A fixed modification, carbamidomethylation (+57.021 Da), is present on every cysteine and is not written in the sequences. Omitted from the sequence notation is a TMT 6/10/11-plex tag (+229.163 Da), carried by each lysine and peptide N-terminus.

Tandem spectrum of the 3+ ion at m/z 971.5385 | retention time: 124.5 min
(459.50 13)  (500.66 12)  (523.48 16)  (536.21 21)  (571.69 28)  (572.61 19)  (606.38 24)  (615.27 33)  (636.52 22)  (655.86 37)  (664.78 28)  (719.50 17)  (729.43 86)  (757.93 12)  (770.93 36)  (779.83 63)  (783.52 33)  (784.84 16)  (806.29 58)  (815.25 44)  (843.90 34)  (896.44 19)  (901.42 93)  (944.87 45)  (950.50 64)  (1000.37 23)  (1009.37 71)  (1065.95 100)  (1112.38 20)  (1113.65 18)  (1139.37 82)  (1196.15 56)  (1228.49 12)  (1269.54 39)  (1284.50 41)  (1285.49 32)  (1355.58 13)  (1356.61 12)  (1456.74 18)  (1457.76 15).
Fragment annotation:
523.48	y2+
636.52	y3+
783.52	y4+
896.44	y5+
1112.38	y7+
1284.50	y9+
1355.58	y10+
1456.74	y11+
500.66	b5++
536.21	b6++
571.69	b7++
615.27	b8++
664.78	b9++
779.83	b11++
815.25	b12++
843.90	b13++
901.42	b14++
944.87	b15++
1009.37	b16++
1065.95	b17++
1139.37	b18++
1196.15	b19++
1269.54	b20++
1000.37	b16-H2O++
1285.49	y9+ isotope
1356.61	y10+ isotope
1457.76	y11+ isotope
Call: KNGQLAASVETAGDSELFLM(ox)K (confidence 0.99)
Share of listed intensity explained: 71%
Cleavages seen: 16 of 20
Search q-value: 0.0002
Species: Homo sapiens
Measured neutral mass: 2911.594 Da

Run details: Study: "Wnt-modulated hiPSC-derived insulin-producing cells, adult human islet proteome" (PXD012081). The sample analysed here came from Homo sapiens. The sample: run type: fraction series; material: hiPSC-derived pancreatic endocrine cells and adult pancreatic islets (mixed in TMT pool); extract: basic pH reversed-phase peptide fraction. The proteins underwent trypsin digestion. MS instrument: Orbitrap Fusion | fragmentation: CID. Fragments were measured at unit resolution, so match them within 0.5 m/z.